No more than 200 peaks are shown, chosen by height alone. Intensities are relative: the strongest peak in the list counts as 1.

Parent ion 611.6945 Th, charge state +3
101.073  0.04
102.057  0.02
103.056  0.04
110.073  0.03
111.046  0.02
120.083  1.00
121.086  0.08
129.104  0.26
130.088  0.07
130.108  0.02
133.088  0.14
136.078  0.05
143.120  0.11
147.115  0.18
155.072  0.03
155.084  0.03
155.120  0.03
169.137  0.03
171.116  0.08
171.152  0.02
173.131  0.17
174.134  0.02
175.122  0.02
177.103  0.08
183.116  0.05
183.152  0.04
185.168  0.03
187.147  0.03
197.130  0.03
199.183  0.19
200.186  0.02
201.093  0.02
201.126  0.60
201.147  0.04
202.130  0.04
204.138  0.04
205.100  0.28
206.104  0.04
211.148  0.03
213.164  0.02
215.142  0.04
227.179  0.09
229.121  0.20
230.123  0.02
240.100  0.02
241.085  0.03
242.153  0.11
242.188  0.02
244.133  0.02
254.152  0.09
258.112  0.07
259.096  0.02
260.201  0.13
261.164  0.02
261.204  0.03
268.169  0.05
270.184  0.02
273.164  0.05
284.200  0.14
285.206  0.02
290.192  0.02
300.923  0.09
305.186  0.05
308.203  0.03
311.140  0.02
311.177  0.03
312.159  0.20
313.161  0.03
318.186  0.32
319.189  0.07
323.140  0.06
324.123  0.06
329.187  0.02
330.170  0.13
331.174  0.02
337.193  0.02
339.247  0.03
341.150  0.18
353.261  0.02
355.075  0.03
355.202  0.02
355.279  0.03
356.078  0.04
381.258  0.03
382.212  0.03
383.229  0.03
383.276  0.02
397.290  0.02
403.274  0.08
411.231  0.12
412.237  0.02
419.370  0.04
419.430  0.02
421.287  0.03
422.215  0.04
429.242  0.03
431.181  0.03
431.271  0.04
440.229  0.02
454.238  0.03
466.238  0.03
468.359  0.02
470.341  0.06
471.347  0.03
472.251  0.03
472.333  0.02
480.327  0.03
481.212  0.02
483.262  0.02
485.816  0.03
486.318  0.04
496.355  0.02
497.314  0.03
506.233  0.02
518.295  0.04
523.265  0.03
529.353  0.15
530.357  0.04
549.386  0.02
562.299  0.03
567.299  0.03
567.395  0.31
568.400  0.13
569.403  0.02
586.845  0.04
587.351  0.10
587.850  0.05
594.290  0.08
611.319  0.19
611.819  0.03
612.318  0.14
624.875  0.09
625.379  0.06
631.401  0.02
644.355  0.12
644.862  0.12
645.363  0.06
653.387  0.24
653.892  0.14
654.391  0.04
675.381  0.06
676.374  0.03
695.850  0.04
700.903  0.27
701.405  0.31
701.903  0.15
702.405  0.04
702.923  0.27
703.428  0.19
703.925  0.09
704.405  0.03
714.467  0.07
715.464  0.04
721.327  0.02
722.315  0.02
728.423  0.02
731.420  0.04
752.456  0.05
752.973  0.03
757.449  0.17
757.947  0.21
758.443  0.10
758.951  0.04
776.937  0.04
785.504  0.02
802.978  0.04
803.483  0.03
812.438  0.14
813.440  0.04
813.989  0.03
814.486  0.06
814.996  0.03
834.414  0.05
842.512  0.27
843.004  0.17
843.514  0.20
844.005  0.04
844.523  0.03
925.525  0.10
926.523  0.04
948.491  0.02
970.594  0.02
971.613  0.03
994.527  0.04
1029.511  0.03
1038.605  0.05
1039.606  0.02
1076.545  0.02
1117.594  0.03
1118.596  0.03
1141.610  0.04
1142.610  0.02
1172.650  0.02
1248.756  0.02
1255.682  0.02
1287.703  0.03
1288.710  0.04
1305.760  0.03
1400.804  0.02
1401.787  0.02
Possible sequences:
1. DLTVVGPLLLHIQETGK - almost certain, 99%
Formula: C83H141N21O25; Mass error: +11.4 ppm; Intensity explained: 28%; Bonds covered: 12 of 16; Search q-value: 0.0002; Stretches of unproven order: D1-L2, P7-L8, I12-E14
Annotated peaks:
y1: 147.115
y2: 204.138
y3: 305.186
y6: 675.381
y7: 812.438
y8: 925.525
y9: 1038.605
y11: 1248.756
y11(2+): 624.875
y12: 1305.760
y12(2+): 653.387
y13(2+): 702.923
y14(2+): 752.456
y15(2+): 802.978
b2: 229.121
b3: 330.170
b4: 429.242
y1-H2O: 129.104
y1-NH3: 130.088
y6-H2O(2+): 329.187
b3-H2O: 312.159
b4-H2O: 411.231
a2: 201.126
int. VGP: 254.152
int. GPL: 268.169
int. GPLL: 381.258
imm. Q: 101.073
imm. E: 102.057
imm. H: 110.073
y1-H2O+i: 130.108
a2+i: 202.130
b2+i: 230.123
b3-H2O+i: 313.161
b3+i: 331.174
b4-H2O+i: 412.237
y11(2+)+i: 625.379
y12(2+)+i: 653.892
y12(2+)+2i: 654.391
y13(2+)+i: 703.428
y13(2+)+2i: 703.925
y15(2+)+i: 803.483
y7+i: 813.440
y8+i: 926.523
y9+i: 1039.606

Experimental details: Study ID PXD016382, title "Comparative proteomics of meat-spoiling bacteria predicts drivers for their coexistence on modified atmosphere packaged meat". Proteins were cut into peptides with trypsin. The spectra come from Q Exactive HF-X, and fragmentation was by HCD.